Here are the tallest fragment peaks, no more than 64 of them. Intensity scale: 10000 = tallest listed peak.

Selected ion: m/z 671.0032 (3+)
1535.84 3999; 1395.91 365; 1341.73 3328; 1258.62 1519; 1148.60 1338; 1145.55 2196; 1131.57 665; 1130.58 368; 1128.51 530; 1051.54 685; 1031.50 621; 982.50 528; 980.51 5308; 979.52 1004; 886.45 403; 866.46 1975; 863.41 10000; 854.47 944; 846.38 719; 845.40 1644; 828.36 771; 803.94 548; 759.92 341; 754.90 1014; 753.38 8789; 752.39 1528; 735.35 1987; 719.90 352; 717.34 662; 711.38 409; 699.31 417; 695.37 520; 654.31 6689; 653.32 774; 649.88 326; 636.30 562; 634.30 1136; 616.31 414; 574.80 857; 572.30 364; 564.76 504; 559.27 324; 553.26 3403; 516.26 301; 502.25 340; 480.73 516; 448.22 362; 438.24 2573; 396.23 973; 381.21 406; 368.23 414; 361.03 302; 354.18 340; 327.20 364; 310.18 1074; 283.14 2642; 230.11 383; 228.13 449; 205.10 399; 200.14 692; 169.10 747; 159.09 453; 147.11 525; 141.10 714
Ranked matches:
- FGDKWTQPANIVTN[Deamidated]GAYK: 0.99
Modified residues: deamidation on N14
Molecular formula: C92H135N23O28
Intensity explained: 77%
Bond coverage: 15 of 17
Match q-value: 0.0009
Neutral mass: 2009.988 Da
Order not shown by the fragments: F1-G2, D3-K4
Fragment assignments:
* 863.41 = b7
* 753.38 = y7
* 654.31 = y6
* 980.51 = y9
* 553.26 = y5
* 283.14 = internal PAN
* 438.24 = y4
* 1145.55 = b10
* 735.35 = b6
* 866.46 = y8
* 845.40 = b7-H2O
* 1258.62 = b11
* 1148.60 = y11
* 634.30 = b5
* 310.18 = y2
* 396.23 = internal PANI
* 574.80 = y11 2+
* 169.10 = internal PA
* 846.38 = b7-NH3
* 141.10 = internal PA-CO
* 200.14 = internal NI-CO
* 1051.54 = y10
* 1131.57 = y11-NH3
* 717.34 = b6-H2O
* 1031.50 = b9
* 636.30 = y6-H2O
* 1128.51 = b10-NH3
* 147.11 = y1
* 480.73 = b8 2+
* 564.76 = b10-NH3 2+
* 159.09 = imm. W
* 228.13 = internal NI
* 381.21 = y3
* 205.10 = b2
* 230.11 = internal TQ
* 1130.58 = y11-H2O
* 327.20 = internal NIV
* 448.22 = b4
* 516.26 = b9 2+

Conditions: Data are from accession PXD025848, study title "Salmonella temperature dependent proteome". The sample was taken from Salmonella enterica subsp. enterica serovar Typhimurium str. 14028S. Sample conditions: strain: 14028s (NCTC 12023); genotype: wild type; material: whole cell lysate; treatment: growth temperature 20 °C; medium: LB medium. Enzymatic digestion was performed using trypsin. Data acquired on Q Exactive.